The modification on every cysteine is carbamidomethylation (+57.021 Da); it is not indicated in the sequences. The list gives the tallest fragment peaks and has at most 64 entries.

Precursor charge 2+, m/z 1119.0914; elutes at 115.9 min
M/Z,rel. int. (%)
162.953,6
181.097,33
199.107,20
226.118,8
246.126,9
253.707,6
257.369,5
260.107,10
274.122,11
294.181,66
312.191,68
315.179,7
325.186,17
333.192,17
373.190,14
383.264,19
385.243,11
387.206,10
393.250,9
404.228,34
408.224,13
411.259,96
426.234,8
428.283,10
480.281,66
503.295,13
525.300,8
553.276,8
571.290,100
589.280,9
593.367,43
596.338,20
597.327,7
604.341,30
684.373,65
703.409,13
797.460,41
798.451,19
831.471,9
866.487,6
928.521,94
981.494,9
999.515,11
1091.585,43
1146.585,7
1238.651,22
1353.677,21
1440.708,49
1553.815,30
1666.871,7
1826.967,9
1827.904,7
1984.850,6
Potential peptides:
#1 [Delta:H(2)C(2)]-ATLVCLISDFYPGAVTVAWK (90%)
Mods: an acetaldehyde adduct on the N-terminus
Calculated monoisotopic mass: 2236.1602 Da
Share of listed intensity explained: 79%
Bond coverage: 16 of 19
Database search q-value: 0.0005
Precursor neutral mass: 2236.168 Da
Residues whose order the peaks leave open: A1-T2, G13-A14, W19-K20
Interpreted peaks:
y2 333.192
y3 404.228
y4 503.295
y5 604.341
y6 703.409
y8 831.471
y9 928.521
y10 1091.585
y11 1238.651
y12 1353.677
y13 1440.708
y15 1666.871
b2 199.107
b3 312.191
b4 411.259
b5 571.290
b6 684.373
b7 797.460
b9 999.515
b10 1146.585
y2-H2O 315.179
y3-NH3 387.206
b2-H2O 181.097
b3-H2O 294.181
b4-H2O 393.250
b5-H2O 553.276
b8-H2O 866.487
b9-H2O 981.494
a4 383.264
internal PGA 226.118
internal CL-CO 246.126
internal VC 260.107
internal CL 274.122
internal PGAV 325.186
internal LVC 373.190
internal PGAVT 426.234
internal PGAVTV 525.300

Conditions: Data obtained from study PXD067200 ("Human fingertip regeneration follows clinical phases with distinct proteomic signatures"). This one is from Homo sapiens. Sample details: material: wound fluid; clinical group: fingertip amputation wound; treatment: silicone finger cap. The digesting enzyme was trypsin. Instrument for these spectra: Q Exactive HF.